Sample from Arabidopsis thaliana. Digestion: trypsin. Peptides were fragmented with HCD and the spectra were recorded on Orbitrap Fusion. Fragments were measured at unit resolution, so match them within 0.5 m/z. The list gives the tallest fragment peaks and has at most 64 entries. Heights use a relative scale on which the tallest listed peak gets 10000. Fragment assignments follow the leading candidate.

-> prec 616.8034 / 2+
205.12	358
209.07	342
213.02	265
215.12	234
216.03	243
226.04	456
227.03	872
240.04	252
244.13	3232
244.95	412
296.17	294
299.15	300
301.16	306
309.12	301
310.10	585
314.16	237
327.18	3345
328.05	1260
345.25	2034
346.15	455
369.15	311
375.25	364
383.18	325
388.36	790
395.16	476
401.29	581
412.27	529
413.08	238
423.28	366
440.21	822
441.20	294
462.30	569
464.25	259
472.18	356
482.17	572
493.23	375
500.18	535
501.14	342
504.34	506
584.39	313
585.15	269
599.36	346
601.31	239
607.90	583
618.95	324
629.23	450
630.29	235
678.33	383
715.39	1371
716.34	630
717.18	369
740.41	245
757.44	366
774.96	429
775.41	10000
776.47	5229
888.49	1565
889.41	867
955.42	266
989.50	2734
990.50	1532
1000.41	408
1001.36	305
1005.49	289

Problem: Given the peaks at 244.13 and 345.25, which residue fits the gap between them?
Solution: Observed difference: 101.12. Matching residue: threonine (T). Residue mass: 101.05.

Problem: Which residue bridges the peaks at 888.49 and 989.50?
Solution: The residue mass of threonine (T) is 101.05, which matches the gap of 101.01.

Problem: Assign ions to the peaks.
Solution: [(375.25, "y(3) +VEK"), (462.30, "y(4) +S"), (678.33, "y(6) +SE"), (775.41, "y(7) +P"), (888.49, "y(8) +L"), (989.50, "y(9) +T"), (244.13, "b(2) +DQ"), (345.25, "b(3) +T"), (757.44, "y(7)-H2O"), (226.04, "b(2)-H2O"), (227.03, "b(2)-NH3"), (327.18, "b(3)-H2O"), (440.21, "b(4)-H2O"), (216.03, "a(2)"), (776.47, "y(7) isotope"), (889.41, "y(8) isotope"), (990.50, "y(9) isotope")]

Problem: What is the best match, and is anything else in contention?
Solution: DQTLPSESVEK
Probability: 99%

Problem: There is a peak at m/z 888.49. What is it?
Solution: The peak at m/z 888.49 is the ion y(8), which here means the last 8 residues (LPSESVEK), charge 1+.